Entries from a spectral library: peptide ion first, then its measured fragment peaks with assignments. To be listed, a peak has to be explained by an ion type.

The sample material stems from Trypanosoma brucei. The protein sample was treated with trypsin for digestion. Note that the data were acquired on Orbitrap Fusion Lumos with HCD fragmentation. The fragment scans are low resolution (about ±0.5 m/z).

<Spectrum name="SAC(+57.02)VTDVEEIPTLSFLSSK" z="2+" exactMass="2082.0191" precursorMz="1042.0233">
<mz_values>159.0 319.2 321.2 418.2 434.3 501.3 519.3 581.4 582.4 616.3 634.3 668.4 715.4 733.4 781.4 961.6 979.6 980.6 991.6 1092.8 1093.7 1221.7 1222.7 1332.7 1350.8 1351.8 1449.9 1450.9 1564.9 1565.9 1665.9 1666.9</mz_values>
<intensity_values>7 34 12 11 9 8 9 14 6 11 13 20 7 9 10 7 100 57 7 23 12 18 12 7 34 32 13 11 11 11 19 18</intensity_values>
<label>"b2" "b3" "y3" "b4" "y4" "b5-H2O" "b5" "y5" "y5 isotope" "b6-H2O" "b6" "y6" "b7-H2O" "b7" "y7" "y9-H2O" "y9" "y9 isotope" "b9" "y10" "y10 isotope" "y11" "y11 isotope" "y12-H2O" "y12" "y12 isotope" "y13" "y13 isotope" "y14" "y14 isotope" "y15" "y15 isotope"</label>
</Spectrum>
Match confidence: secure, 99%

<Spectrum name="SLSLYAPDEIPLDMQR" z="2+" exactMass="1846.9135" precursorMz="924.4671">
<mz_values>173.1 175.1 201.1 270.2 288.2 383.2 417.2 434.3 546.3 549.3 564.3 617.3 759.4 760.5 872.5 915.6 1001.6 1002.6 1116.6 1213.6 1214.7 1284.7 1285.7 1447.7 1448.8</mz_values>
<intensity_values>12 7 15 18 11 17 5 12 5 5 4 7 34 10 12 6 11 7 7 100 45 33 16 19 11</intensity_values>
<label>"a2" "y1" "b2" "b3-H2O" "b3" "b4-H2O" "y3-NH3" "y3" "b5-H2O" "y4" "b5" "b6-H2O" "y6" "y6 isotope" "y7" "precursor-H2O++" "y8" "y8 isotope" "y9" "y10" "y10 isotope" "y11" "y11 isotope" "y12" "y12 isotope"</label>
</Spectrum>
Match confidence: secure, 99%

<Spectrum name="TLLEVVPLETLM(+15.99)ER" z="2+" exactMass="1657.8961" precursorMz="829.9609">
<mz_values>175.1 187.2 215.2 310.3 328.2 429.3 439.3 457.3 458.3 502.9 528.3 538.4 556.4 557.4 637.5 655.4 665.4 794.5 1004.6 1005.6 1103.7 1104.6 1202.7 1203.6 1331.7 1332.7 1444.8</mz_values>
<intensity_values>6 21 33 4 15 6 10 27 5 11 8 12 21 6 5 4 6 5 100 45 28 14 11 8 10 5 5</intensity_values>
<label>"y1" "a2" "b2" "b3-H2O" "b3" "a4" "b4-H2O" "b4" "b4 isotope" "y8++" "a5" "b5-H2O" "b5" "b5 isotope" "b6-H2O" "b6" "y5" "y6" "y8" "y8 isotope" "y9" "y9 isotope" "y10" "y10 isotope" "y11" "y11 isotope" "y12"</label>
</Spectrum>
Match confidence: secure, 99%

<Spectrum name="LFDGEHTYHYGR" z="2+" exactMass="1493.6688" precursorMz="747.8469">
<mz_values>136.1 158.1 175.2 232.2 233.2 261.2 395.3 433.2 467.4 532.3 560.5 691.6 695.4 696.4 796.5 797.5 933.5 934.5 1119.6 1234.6 1235.7</mz_values>
<intensity_values>93 30 73 32 63 26 68 33 59 66 81 62 83 32 100 42 63 34 41 55 39</intensity_values>
<label>"immonium Y" "y1-NH3" "y1" "y2" "a2" "b2" "y3" "b4" "y7++" "y4" "y9++" "y11++" "y5" "y5 isotope" "y6" "y6 isotope" "y7" "y7 isotope" "y9" "y10" "y10 isotope"</label>
</Spectrum>
Match confidence: secure, 99%

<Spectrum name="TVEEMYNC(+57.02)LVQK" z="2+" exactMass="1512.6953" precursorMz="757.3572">
<mz_values>129.1 136.2 147.1 173.1 201.2 275.2 374.2 647.3 761.4 924.5 1055.6 1184.6 1313.6 1314.6</mz_values>
<intensity_values>34 47 38 100 52 18 18 27 27 32 25 17 22 18</intensity_values>
<label>"y1-H2O" "immonium Y" "y1" "a2" "b2" "y2" "y3" "y5" "y6" "y7" "y8" "y9" "y10" "y10 isotope"</label>
</Spectrum>
Match confidence: secure, 99%

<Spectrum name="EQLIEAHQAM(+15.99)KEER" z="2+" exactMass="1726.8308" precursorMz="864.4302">
<mz_values>158.1 175.1 240.1 258.1 304.2 353.2 371.2 433.2 466.3 484.2 522.8 558.5 561.3 613.4 679.6 779.5 821.5 855.8 907.5 949.6 1044.6 1045.6 1115.6 1116.6 1244.6 1245.7 1357.8 1358.7 1406.8</mz_values>
<intensity_values>17 37 43 100 38 69 79 15 38 20 21 25 23 21 24 25 15 59 30 18 37 16 41 17 43 23 29 15 23</intensity_values>
<label>"y1-NH3" "y1" "b2-H2O" "b2" "y2" "b3-H2O" "b3" "y3" "b4-H2O" "b4" "y8++" "y9++" "y4" "b5" "y11++" "y6" "b7" "precursor-H2O++" "y7" "b8" "y8" "y8 isotope" "y9" "y9 isotope" "y10" "y10 isotope" "y11" "y11 isotope" "b12-H2O"</label>
</Spectrum>
Match confidence: secure, 99%